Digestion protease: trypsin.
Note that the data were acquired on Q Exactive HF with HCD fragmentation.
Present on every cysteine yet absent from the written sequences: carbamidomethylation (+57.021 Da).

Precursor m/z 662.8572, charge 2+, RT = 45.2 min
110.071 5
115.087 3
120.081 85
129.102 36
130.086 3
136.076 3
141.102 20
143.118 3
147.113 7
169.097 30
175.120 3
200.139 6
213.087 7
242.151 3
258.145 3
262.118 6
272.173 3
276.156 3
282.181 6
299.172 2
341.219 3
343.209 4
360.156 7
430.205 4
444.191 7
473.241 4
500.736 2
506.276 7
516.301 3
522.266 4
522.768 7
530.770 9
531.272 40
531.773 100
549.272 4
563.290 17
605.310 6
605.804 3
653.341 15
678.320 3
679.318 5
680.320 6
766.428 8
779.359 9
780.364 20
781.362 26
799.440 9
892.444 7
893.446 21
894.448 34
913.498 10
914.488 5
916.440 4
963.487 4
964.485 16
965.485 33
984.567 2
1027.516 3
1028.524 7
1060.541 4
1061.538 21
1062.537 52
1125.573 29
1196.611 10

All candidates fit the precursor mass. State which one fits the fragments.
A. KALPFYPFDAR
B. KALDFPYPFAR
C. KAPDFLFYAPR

Answer: C

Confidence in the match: 0.99
Peak identities:
120.081 imm F
965.485 b8-NH3+
1125.573 y9+
563.290 y9++
964.485 b8-H2O+
653.341 y5+
913.498 y7+
1196.611 y10+
766.428 y6+
1028.524 y8+
506.276 y4+
360.156 int PDF
200.139 b2+
473.241 int PDFL
343.209 y3+
136.076 imm Y
175.120 y1+
272.173 y2+
Probable co-eluting peptide: GGFPALTECLEK, charge 2, m/z 661.33; its peaks: y1+ 147.113, b3+ 262.118, y2+ 276.156, y4+ 549.272, y6+ 779.359, y7+ 892.444, y8+ 963.487, y9+ 1060.541